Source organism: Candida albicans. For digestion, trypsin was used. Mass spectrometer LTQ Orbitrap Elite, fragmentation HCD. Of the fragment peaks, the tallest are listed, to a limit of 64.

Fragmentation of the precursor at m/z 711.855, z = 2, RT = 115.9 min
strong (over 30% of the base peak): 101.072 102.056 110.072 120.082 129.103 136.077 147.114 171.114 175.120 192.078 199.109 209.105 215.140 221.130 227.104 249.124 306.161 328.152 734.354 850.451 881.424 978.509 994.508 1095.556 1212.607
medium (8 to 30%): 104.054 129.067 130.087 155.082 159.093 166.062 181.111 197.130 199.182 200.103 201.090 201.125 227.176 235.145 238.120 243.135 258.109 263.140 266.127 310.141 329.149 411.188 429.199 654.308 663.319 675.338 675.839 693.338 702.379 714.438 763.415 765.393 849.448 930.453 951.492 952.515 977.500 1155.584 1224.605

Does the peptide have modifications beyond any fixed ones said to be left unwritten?
Nope.

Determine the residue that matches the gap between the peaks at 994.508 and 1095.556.
It works out to 101.048, which fits threonine (T) (residue mass 101.048).

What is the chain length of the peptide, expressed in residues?
The peptide has 12 residues.

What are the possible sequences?
TPETLFALEDMR
How sure: very high
Close rivals: none

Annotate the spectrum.
imm. E 102.056
imm. M 104.054
imm. F 120.082
a2 171.114
y1 175.120
b2 199.109
y2 306.161
b3-H2O 310.141
b3 328.152
b4-H2O 411.188
b4 429.199
y5 663.319
y6 734.354
y7 881.424
y8 994.508
y9 1095.556
y10 1224.605

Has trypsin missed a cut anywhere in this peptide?
Missed cleavages: none.